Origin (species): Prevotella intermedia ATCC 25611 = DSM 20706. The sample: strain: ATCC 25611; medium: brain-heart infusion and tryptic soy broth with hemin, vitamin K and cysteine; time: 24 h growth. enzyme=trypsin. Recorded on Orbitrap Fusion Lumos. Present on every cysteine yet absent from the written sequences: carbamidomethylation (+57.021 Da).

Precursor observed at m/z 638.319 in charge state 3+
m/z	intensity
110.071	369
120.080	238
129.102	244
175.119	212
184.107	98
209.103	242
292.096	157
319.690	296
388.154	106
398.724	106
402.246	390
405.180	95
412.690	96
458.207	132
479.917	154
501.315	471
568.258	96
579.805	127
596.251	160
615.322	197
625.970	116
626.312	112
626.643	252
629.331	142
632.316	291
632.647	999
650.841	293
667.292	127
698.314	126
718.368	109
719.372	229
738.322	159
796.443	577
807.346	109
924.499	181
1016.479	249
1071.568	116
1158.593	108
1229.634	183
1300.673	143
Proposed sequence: QM(+31.99)LAHAASFQGTHVINR
Certainty: fairly confident, 85%
Chemical formula: C81H129N27O25S
Calculated mass: 1911.9374 Da
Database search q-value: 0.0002
Stretches of unproven order: Q1-M2, G11-T12, I15-N16
Peak identities:
110.071 → immonium H
120.080 → immonium F
175.119 → y1
209.103 → internal AH
292.096 → b2
319.690 → y5^2+
388.154 → b3-NH3
398.724 → y7^2+
402.246 → y3
405.180 → b3
412.690 → b8-H2O^2+
458.207 → b4-H2O
501.315 → y4
579.805 → y10^2+
596.251 → b5-NH3
615.322 → y11^2+
632.316 → prec-H2O^3+
632.647 → prec-NH3^3+
650.841 → y12^2+
667.292 → b6-NH3
698.314 → b13-NH3^2+
719.372 → y13^2+
738.322 → b7-NH3
796.443 → y7
924.499 → y8
1071.568 → y9
1158.593 → y10
1229.634 → y11
1300.673 → y12